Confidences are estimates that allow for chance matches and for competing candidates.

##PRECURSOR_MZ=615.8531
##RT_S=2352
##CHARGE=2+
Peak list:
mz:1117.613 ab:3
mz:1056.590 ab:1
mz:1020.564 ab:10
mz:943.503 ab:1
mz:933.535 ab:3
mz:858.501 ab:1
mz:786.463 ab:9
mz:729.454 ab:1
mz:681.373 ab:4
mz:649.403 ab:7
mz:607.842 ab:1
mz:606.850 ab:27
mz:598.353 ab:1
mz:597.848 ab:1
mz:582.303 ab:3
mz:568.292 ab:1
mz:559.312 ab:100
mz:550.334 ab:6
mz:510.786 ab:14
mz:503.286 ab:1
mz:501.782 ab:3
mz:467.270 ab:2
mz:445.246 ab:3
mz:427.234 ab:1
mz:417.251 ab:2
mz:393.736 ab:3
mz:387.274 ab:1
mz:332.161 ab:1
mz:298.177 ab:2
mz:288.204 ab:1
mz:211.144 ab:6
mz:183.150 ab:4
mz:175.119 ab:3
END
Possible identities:
1. IPSFHVYVLR, probability 99%
PTMs: none
Theoretical neutral mass: 1229.6921 Da
Explained intensity: 97%
Precursor neutral mass: 1229.692 Da
Fragment annotation: 175.119 -> y1 | 288.204 -> y2 | 387.274 -> y3 | 550.334 -> y4 | 649.403 -> y5 | 786.463 -> y6 | 393.736 -> y6(2+) | 933.535 -> y7 | 467.270 -> y7(2+) | 1020.564 -> y8 | 510.786 -> y8(2+) | 1117.613 -> y9 | 559.312 -> y9(2+) | 211.144 -> b2 | 298.177 -> b3 | 445.246 -> b4 | 582.303 -> b5 | 681.373 -> b6 | 943.503 -> b8 | 1056.590 -> b9 | 501.782 -> y8-H2O(2+) | 427.234 -> b4-H2O | 183.150 -> a2 | 417.251 -> a4 | 606.850 -> precursor-H2O(2+) | 332.161 -> internal PSF | 568.292 -> internal PSFHV

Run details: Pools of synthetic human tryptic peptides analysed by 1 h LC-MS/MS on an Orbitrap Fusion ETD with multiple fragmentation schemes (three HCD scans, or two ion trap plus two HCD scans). Recorded for this sample: run type: standard. Precursor fragmentation: HCD. No biological sample was used; the peptides were synthesised.